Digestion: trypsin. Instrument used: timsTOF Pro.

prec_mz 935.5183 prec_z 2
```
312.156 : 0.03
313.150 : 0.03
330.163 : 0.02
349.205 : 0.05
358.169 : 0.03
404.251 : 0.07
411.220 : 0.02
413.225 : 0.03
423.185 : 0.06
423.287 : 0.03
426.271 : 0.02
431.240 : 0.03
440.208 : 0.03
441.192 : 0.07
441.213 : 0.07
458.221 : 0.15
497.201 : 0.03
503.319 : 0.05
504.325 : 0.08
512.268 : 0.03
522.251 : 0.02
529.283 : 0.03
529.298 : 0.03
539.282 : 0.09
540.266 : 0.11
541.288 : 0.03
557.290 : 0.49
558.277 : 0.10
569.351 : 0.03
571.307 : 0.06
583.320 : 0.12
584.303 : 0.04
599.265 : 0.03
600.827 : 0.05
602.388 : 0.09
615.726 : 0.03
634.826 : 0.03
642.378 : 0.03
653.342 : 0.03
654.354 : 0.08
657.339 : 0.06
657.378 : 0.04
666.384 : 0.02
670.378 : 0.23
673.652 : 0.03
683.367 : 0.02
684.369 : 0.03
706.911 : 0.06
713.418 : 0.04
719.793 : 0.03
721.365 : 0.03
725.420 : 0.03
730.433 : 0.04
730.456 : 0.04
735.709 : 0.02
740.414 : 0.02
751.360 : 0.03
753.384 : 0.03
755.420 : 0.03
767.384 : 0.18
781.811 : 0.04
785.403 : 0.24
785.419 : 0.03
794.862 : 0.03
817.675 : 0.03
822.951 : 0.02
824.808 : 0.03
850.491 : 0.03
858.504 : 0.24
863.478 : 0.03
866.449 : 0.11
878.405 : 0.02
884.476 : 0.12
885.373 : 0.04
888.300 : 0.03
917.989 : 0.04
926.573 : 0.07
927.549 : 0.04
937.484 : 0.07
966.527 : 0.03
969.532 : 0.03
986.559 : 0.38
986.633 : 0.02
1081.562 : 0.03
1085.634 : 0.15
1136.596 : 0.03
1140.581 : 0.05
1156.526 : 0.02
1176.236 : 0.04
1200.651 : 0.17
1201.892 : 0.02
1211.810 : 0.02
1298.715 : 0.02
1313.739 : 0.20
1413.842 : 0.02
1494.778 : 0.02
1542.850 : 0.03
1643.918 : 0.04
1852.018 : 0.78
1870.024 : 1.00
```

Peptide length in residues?
Residue count: 17.

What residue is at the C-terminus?
K, that is, lysine.

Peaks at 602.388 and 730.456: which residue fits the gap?
For a gap of 128.068, the match is glutamine (Q), with residue mass 128.059.

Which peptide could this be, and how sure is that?
QVTEVIDVQQQVVSGLK
Est. probability: 99%

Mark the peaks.
1870.024 p+, 557.290 b5+, 986.559 y9+, 785.403 b7+, 858.504 y8+, 670.378 b6+, 1313.739 y12+, 767.384 b7-H2O+, 1200.651 y11+, 458.221 b4+, 1085.634 y10+, 884.476 b8+, 866.449 b8-H2O+, 540.266 b5-NH3+, 539.282 b5-H2O+, 602.388 y6+, 441.192 b4-NH3+, 404.251 y4+, 706.911 y13++, 503.319 y5+, 1140.581 b10+, 600.827 y11++, 730.456 y7+, 657.378 y12++, 713.418 y7-NH3+, 440.208 b4-H2O+, 312.156 b3-NH3+, 529.298 a5+, 653.342 b6-NH3+, 642.378 a6+, 969.532 y9-NH3+

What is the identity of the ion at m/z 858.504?
m/z 858.504 is identified as y8+, representing the last 8 residues (QQVVSGLK), charge 1+.

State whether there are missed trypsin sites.
No, none.

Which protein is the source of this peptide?
Cystatin-like (LOC113112610, A0A6P6QP77, Carassius auratus), residues 57 to 73.